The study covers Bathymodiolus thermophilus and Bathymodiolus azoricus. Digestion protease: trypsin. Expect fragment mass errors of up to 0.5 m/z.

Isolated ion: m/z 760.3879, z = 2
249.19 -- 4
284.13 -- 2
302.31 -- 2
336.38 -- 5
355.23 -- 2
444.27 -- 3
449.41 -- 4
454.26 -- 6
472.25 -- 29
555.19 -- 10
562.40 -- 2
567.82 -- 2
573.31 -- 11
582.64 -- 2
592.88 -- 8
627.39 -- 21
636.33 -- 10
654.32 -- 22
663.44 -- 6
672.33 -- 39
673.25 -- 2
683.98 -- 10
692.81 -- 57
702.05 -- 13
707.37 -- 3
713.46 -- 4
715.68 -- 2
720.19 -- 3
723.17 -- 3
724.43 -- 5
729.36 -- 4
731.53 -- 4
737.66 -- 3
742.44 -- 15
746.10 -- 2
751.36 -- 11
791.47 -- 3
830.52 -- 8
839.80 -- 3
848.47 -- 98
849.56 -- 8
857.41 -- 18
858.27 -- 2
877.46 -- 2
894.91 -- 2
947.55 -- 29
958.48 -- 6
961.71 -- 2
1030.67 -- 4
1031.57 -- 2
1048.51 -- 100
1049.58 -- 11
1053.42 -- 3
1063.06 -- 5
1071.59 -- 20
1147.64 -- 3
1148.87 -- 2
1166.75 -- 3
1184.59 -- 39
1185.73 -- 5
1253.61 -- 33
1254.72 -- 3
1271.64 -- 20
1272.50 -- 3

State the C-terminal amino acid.
Valine, symbol V.

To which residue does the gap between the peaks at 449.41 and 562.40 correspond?
The residue matching the gap of 112.99 is leucine or isoleucine (L/I), residue mass 113.08.

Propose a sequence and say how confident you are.
EGDAVTVGQTLLSMV (99%)

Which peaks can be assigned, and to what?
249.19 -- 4 [y2]
284.13 -- 2 [b3-H2O]
302.31 -- 2 [?]
336.38 -- 5 [?]
355.23 -- 2 [b4-H2O]
444.27 -- 3 [a5]
449.41 -- 4 [y4]
454.26 -- 6 [b5-H2O]
472.25 -- 29 [b5]
555.19 -- 10 [b6-H2O]
562.40 -- 2 [y5]
567.82 -- 2 [?]
573.31 -- 11 [b6]
582.64 -- 2 [?]
592.88 -- 8 [?]
627.39 -- 21 [?]
636.33 -- 10 [?]
654.32 -- 22 [b7-H2O]
663.44 -- 6 [y6]
672.33 -- 39 [b7]
673.25 -- 2 [b7 isotope]
683.98 -- 10 [?]
692.81 -- 57 [?]
702.05 -- 13 [?]
707.37 -- 3 [?]
713.46 -- 4 [?]
715.68 -- 2 [?]
720.19 -- 3 [?]
723.17 -- 3 [?]
724.43 -- 5 [?]
729.36 -- 4 [b8]
731.53 -- 4 [?]
737.66 -- 3 [?]
742.44 -- 15 [?]
746.10 -- 2 [?]
751.36 -- 11 [precursor-H2O^2]
791.47 -- 3 [y7]
830.52 -- 8 [y8-H2O]
839.80 -- 3 [?]
848.47 -- 98 [y8]
849.56 -- 8 [y8 isotope]
857.41 -- 18 [b9]
858.27 -- 2 [b9 isotope]
877.46 -- 2 [?]
894.91 -- 2 [?]
947.55 -- 29 [y9]
958.48 -- 6 [b10]
961.71 -- 2 [?]
1030.67 -- 4 [y10-H2O]
1031.57 -- 2 [?]
1048.51 -- 100 [y10]
1049.58 -- 11 [y10 isotope]
1053.42 -- 3 [?]
1063.06 -- 5 [?]
1071.59 -- 20 [b11]
1147.64 -- 3 [y11]
1148.87 -- 2 [?]
1166.75 -- 3 [b12-H2O]
1184.59 -- 39 [b12]
1185.73 -- 5 [b12 isotope]
1253.61 -- 33 [b13-H2O]
1254.72 -- 3 [?]
1271.64 -- 20 [b13]
1272.50 -- 3 [b13 isotope]

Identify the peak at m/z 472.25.
The m/z 472.25 peak is b5, meaning the first 5 residues (EGDAV), charge 1+.